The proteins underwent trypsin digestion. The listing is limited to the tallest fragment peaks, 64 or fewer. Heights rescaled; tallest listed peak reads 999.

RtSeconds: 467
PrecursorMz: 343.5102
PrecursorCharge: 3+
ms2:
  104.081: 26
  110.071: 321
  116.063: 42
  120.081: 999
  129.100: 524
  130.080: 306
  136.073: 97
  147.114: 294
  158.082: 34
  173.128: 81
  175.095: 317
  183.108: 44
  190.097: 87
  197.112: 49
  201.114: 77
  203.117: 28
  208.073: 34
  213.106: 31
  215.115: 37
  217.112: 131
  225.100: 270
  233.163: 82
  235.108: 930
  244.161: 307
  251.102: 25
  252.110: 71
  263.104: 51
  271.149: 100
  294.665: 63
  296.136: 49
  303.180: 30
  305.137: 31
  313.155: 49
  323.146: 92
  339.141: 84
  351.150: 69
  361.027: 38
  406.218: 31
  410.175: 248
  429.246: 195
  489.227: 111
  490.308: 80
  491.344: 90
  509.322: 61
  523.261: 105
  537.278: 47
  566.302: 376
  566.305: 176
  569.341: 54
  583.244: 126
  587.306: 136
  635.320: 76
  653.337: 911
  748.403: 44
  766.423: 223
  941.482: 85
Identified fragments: immonium H (110.071) | immonium F (120.081) | y1 (147.114) | int(SH) (225.100) | a2 (235.108) | int(HN) (252.110) | b2 (263.104) | int(HNA) (323.146) | int(SHN) (339.141) | y4 (429.246) | y5 (566.305) | y6-18 (635.320) | y6 (653.337) | y7-18 (748.403) | y7 (766.423)
Peptide: DFLSHNAPK (99%)
PTMs: none
Molecular formula: C46H69N13O14
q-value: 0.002
Measured neutral mass: 1027.509 Da
Stretches of unproven order: D1-F2, N6-P8